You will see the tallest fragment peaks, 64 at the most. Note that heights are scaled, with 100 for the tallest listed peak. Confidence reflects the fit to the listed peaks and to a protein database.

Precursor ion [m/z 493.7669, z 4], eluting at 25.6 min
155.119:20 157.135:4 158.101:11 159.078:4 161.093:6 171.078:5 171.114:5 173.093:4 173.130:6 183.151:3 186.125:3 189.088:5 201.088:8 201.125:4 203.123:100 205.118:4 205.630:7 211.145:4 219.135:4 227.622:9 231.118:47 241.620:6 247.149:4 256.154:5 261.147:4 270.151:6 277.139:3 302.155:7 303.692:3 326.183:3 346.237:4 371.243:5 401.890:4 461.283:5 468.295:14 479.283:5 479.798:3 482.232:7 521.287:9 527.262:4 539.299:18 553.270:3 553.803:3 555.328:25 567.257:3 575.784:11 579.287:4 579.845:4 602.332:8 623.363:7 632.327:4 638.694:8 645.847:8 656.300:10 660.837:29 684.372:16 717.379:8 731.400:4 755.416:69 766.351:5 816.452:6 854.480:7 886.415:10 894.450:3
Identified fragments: y(11)(2+) 575.784; y(12)(2+) 632.327; y(13)(2+) 660.837; y(14)(2+) 717.379; b(5) 539.299; b(5)(2+) 270.151; b(5)-H2O 521.287; b(5)-H2O(2+) 261.147
Best match: PRSPTLGIARTPMKTSSGD
Est. probability: 60%
Precursor neutral mass: 1971.038 Da

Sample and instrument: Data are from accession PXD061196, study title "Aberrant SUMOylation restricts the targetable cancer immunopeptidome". This sample is of Homo sapiens origin. Recorded for this sample: strain: Karpas-1106P; material: cells (cell line); health: primary mediastinal large B-cell lymphoma; extract: HLA class-I bound peptides (W6/32 immunopurification). The peptides under study were measured in the absence of a protease digestion step. For these measurements the instrument was Q Exactive and fragmentation was done by HCD.